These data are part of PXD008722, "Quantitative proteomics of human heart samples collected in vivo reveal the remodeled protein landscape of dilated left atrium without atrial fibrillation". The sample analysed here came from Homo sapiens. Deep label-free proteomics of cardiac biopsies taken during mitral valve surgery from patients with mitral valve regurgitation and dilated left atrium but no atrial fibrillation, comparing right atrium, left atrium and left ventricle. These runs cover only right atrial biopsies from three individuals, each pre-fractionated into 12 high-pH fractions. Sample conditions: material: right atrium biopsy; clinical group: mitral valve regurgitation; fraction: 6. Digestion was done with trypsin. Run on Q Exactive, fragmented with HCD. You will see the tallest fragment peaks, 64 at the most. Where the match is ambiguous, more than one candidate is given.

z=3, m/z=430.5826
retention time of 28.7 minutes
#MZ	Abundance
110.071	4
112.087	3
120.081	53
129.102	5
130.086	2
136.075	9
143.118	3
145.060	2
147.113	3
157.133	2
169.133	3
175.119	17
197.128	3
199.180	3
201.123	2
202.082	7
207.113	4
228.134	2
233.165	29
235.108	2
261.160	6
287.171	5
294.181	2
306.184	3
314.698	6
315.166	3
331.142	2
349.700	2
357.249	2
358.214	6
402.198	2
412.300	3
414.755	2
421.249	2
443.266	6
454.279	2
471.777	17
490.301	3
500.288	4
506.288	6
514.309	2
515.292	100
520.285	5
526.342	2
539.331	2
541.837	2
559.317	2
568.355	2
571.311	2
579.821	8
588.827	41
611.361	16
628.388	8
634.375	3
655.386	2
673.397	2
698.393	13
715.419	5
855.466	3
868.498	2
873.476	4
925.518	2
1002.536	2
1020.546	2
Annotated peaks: 175.119 = y1+; 628.388 = y5+; 314.698 = y5++; 715.419 = y6+; 358.214 = y6++; 414.755 = y7++; 443.266 = y8++; 471.777 = y9++; 515.292 = y10++; 588.827 = y11++; 261.160 = b2+; 514.309 = y4-NH3+; 611.361 = y5-NH3+; 306.184 = y5-NH3++; 698.393 = y6-NH3+; 349.700 = y6-NH3++; 868.498 = y8-NH3+; 925.518 = y9-NH3+; 506.288 = y10-H2O++; 579.821 = y11-H2O++; 233.165 = a2+; 145.060 = internal SG; 201.123 = internal LS; 202.082 = internal SGG; 207.113 = internal FS-CO; 228.134 = internal GGL; 235.108 = internal FS; 315.166 = internal SGGL; 454.279 = internal PSLR; 112.087 = immonium R-NH3; 120.081 = immonium F
Call: IFSGGLSPSLRR, firm, 99%
Modified residues: none
Chemical formula: C57H96N18O16
Calculated monoisotopic mass: 1288.7252 Da
Mass error: +0.6 ppm
Share of listed intensity explained: 80%
Cleavages seen: 8 of 11
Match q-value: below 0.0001
Protein: TBC1 domain family member 17 (TBC1D17, Q9HA65)
Position in protein: 306-317
Neutral mass: 1288.726 Da